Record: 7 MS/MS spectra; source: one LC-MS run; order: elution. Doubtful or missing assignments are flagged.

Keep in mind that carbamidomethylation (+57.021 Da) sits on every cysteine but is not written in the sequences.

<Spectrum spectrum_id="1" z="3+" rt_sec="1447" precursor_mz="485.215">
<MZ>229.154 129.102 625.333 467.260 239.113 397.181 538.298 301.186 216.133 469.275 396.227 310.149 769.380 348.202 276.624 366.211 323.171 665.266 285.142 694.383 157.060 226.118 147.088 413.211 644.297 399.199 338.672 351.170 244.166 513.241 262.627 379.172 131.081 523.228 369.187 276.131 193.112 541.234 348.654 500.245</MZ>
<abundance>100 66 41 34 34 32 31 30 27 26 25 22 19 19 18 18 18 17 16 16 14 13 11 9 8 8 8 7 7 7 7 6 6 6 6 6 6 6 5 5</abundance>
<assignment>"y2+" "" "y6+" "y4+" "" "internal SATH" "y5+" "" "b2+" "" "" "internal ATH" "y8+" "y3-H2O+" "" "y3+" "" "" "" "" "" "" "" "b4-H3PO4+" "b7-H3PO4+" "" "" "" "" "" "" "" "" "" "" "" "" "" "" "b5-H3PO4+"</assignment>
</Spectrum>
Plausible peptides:
* SKS(+79.97)QSSGSSATHPI: 60%
* SKSQS(+79.97)SGSSATHPI: 20%
* SKSQSS(+79.97)GSSATHPI: 10%
Same sequence; the site is what is uncertain.

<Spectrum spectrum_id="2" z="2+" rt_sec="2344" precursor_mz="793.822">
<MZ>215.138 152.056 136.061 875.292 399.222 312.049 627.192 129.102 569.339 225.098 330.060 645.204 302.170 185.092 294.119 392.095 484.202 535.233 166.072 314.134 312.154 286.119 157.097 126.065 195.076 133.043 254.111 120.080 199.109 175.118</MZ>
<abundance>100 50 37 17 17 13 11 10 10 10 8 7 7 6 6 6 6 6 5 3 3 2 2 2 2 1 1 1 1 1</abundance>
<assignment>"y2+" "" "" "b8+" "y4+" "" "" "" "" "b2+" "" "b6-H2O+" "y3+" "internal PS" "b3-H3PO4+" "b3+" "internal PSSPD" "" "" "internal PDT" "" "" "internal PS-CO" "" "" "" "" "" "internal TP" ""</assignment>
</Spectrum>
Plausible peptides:
* SHS(+79.97)PSSPDPDTPSPV: 85%
* something else: 15%

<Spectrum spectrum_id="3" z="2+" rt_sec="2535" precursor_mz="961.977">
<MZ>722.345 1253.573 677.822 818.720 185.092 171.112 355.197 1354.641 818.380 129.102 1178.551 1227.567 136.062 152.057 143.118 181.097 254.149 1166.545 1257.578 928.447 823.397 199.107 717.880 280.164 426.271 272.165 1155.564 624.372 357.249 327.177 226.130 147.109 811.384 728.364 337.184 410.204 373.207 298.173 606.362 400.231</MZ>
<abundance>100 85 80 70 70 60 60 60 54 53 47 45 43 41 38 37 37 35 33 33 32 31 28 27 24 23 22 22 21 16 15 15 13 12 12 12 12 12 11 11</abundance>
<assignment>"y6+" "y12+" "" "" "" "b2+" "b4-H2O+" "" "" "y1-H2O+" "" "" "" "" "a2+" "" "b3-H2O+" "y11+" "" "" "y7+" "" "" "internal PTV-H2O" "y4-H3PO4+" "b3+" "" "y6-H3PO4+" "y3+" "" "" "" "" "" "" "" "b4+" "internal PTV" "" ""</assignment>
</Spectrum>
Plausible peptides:
* AVTTPTVSSGQATPTS(+79.97)PIK: 95%

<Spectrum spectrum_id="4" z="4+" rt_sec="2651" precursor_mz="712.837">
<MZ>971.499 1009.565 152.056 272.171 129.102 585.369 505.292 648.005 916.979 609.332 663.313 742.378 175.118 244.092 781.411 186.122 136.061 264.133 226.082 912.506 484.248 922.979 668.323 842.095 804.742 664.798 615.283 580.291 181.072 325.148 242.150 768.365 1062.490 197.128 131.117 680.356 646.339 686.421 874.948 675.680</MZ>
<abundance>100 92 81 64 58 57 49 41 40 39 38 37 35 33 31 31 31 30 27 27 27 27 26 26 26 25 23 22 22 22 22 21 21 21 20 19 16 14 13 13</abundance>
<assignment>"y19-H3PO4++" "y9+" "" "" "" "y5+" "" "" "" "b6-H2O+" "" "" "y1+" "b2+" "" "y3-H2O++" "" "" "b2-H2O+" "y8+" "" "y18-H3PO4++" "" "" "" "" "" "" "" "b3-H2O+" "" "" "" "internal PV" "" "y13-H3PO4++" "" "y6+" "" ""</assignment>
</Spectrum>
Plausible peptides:
* QDVVGKT(+79.97)PPSTTVGSHS(+79.97)PPETPVLTR with an M+1 precursor: 55%
* QDVVGKT(+79.97)PPSTTVGS(+79.97)HSPPETPVLTR with an M+1 precursor: 20%
* something else: 25%
Same sequence; the site is what is uncertain.

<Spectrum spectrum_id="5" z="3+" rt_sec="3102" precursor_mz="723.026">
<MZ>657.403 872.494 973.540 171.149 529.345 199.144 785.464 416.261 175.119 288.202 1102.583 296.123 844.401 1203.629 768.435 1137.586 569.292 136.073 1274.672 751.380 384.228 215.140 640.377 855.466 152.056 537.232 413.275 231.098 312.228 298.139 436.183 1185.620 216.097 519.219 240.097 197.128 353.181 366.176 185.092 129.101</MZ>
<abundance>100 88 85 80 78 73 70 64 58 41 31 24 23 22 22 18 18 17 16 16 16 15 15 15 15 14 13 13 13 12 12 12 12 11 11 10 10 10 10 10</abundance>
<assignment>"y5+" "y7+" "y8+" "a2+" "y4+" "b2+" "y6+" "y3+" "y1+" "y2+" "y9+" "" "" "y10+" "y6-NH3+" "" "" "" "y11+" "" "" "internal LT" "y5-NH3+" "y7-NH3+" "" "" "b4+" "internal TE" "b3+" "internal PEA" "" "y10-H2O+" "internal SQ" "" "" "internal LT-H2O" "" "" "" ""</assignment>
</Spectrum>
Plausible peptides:
* VVLTSS(+79.97)PEATETSQQLQLR: 85%
* VVLTS(+79.97)SPEATETSQQLQLR: 15%
Same sequence; the site is what is uncertain.

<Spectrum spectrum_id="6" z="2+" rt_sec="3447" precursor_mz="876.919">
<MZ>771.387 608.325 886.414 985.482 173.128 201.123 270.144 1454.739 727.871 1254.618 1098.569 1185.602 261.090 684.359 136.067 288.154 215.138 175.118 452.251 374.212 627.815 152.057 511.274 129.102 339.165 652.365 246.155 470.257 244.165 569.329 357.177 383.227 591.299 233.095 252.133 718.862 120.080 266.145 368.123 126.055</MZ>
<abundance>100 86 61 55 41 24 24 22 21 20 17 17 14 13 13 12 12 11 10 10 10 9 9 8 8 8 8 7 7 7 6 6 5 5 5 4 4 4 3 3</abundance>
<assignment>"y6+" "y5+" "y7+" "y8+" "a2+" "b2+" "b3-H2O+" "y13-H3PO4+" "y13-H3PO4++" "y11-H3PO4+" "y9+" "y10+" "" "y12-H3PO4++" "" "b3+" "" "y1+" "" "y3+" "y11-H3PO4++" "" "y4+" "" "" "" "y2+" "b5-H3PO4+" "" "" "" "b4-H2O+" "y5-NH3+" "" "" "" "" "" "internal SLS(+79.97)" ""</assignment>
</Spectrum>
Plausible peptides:
* TVSLS(+79.97)SLVDYPHQAR: 98%

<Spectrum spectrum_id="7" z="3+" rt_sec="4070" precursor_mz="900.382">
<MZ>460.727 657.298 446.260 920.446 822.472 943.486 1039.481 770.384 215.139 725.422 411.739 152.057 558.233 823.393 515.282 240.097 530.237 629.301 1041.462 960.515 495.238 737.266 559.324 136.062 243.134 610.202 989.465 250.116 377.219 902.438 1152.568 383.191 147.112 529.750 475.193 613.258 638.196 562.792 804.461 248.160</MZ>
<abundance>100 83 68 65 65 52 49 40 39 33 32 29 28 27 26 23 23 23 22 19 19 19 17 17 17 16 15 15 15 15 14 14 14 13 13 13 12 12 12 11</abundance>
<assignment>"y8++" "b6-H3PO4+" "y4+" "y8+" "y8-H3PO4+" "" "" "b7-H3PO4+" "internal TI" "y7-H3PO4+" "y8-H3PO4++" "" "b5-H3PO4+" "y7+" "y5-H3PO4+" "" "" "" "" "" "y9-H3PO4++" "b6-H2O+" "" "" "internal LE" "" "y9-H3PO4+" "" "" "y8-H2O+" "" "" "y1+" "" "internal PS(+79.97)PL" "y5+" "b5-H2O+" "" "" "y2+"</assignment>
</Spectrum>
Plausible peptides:
* T(+79.97)PS(+79.97)PLVLEGTIEQSS(+79.97)PPLS(+79.97)PTTK: 85%
* something else: 15%

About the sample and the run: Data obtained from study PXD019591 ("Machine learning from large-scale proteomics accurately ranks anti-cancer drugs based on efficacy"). Sample species: Homo sapiens. Recorded for this sample: material: cancer cell line. Proteolysis: trypsin. Source instrument: Q Exactive Plus.